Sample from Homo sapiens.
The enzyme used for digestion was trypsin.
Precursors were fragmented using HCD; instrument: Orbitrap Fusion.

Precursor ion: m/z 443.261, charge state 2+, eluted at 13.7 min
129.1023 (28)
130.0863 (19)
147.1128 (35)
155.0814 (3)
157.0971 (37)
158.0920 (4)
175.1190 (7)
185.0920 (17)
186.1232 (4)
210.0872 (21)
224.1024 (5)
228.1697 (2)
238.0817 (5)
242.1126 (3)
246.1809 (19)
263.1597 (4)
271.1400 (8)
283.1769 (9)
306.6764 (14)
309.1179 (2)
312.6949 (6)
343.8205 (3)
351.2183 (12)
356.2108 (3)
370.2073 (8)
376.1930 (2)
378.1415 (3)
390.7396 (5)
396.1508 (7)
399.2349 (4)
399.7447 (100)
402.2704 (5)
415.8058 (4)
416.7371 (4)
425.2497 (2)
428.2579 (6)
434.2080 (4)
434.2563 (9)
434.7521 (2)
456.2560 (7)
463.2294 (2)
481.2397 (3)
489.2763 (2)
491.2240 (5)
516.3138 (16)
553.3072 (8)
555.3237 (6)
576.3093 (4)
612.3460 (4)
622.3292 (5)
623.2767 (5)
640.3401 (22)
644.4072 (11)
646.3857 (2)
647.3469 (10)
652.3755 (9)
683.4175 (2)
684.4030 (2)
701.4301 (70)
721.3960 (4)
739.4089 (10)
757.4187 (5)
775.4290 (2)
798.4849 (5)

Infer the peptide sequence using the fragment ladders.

Precursor m/z = 443.261, charge = 2+, neutral mass = 884.507 Da.

The y series goes from the C-terminus, and its starting value is water plus a proton (19.018):
y1 147.1128: +128.0950 = K
y2 246.1809: +99.0681 = V
y? 402.2704: +156.0895 = maybe R, or G + V; order not shown
y? 516.3138: +114.0434 = N
y? 644.4072: +128.0934 = K
y? 701.4301: +57.0229 = G
y? 798.4849: +97.0548 = P
Last y ion to MH+: 87.03 = S

b ions, from the N-terminus, starting at a proton (1.007):
b2 185.0920: +184.0847 = maybe P + S; order not shown
b3 242.1126: +57.0206 = G
b4 370.2073: +128.0947 = K
b? 640.3401: +270.1328 = maybe N + R; order not shown
b? 739.4089: +99.0688 = V
MH+ less water exceeds the last b ion by 128.10, corresponding to K

So far the sequence reads SPGKN<156.0895>VK, with masses in place of the unread parts.

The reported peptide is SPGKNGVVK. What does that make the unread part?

Gap 156.0895 -> GV (156.090)
Its calculated mass is 884.508 Da, and the precursor gives 884.507.

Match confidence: 0.99
Peak annotations: [(147.11, "y1 +K"), (246.18, "y2 +V"), (402.27, "y4 +GV"), (516.31, "y5 +N"), (644.41, "y6 +K"), (701.43, "y7 +G"), (351.22, "y7(2+)"), (798.48, "y8 +P"), (399.74, "y8(2+)"), (185.09, "b2 +SP"), (242.11, "b3 +G"), (370.21, "b4 +K"), (271.14, "b6(2+) +NG"), (640.34, "b7 +V"), (739.41, "b8 +V"), (129.10, "y1-H2O"), (130.09, "y1-NH3"), (228.17, "y2-H2O"), (684.40, "y7-NH3"), (224.10, "b3-H2O"), (622.33, "b7-H2O"), (721.40, "b8-H2O"), (157.10, "a2"), (612.35, "a7"), (434.26, "p-H2O(2+)"), (434.75, "p-NH3(2+)"), (155.08, "int(PG)"), (186.12, "int(GK)"), (283.18, "int(PGK)"), (399.23, "int(KNGV)"), (553.31, "int(PGKNGV)")]